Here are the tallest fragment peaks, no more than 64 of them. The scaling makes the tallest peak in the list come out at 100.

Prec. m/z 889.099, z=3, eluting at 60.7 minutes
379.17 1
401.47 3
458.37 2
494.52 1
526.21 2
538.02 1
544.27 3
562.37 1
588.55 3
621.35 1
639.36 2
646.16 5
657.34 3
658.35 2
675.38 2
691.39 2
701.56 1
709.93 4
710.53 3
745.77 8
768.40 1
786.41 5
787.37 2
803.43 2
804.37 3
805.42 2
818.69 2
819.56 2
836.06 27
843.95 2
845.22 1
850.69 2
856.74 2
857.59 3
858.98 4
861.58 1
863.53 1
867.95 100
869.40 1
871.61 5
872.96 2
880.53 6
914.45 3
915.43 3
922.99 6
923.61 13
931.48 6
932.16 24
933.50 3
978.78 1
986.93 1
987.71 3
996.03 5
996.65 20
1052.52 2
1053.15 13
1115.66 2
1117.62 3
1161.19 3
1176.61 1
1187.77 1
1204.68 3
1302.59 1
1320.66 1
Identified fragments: 867.95 y14^2; 745.77 y12^2 or b13^2; 931.48 y15^2; 996.03 y16^2; 786.41 b7-H2O; 709.93 y11^2; 987.71 y7; 804.37 b7; 657.34 b6-H2O; 914.45 b8-H2O; 544.27 b5-H2O; 401.47 y5^2; 1052.52 y17^2; 787.37 b7-H2O M+1; 658.35 b6-H2O M+1; 805.42 b7 M+1
Shortlist:
- EESSELEQPFAQDTSSVGPDRK[+229.1629] 99%
PTMs: a TMT 6/10/11-plex tag on K22
Theoretical neutral mass: 2664.2718 Da
Bond coverage: 7 of 21
Order taken from the database: E1-E5, P9-A11, Q12-S15, S16-V17, G18-K22

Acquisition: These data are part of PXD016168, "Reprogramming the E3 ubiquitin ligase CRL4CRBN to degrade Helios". organism=Homo sapiens. Sample conditions: run type: fraction series; strain: Jurkat; material: cells; health: T-cell acute lymphoblastic leukemia cell line; time: 4 hours; tmt channels: vehicle (DMSO) x3, ALV1 1 µM, ALV2 1 µM; fraction: 23. Proteins were proteolysed with trypsin. Note that the data were acquired on Orbitrap Fusion Lumos with CID fragmentation. MS2 resolution: low (0.5 m/z tolerance).